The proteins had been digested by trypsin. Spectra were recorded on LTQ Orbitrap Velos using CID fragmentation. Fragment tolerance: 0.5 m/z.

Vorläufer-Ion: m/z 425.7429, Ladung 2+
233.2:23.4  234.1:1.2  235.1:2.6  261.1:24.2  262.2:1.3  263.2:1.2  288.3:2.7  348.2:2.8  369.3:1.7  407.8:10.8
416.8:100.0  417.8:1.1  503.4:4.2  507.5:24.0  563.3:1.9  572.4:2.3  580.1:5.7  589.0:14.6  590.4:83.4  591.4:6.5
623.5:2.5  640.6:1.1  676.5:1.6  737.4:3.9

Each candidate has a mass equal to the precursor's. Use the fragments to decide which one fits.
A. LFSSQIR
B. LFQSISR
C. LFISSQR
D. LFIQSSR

Candidate A.

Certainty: high, 98%
Annotated peaks: {"288.3": "y(2)", "503.4": "y(4)", "590.4": "y(5)", "737.4": "y(6)", "261.1": "b(2)", "348.2": "b(3)", "563.3": "b(5)", "676.5": "b(6)", "572.4": "y(5)-H2O", "233.2": "a(2)", "416.8": "prec-H2O^2+", "591.4": "y(5) iso1"}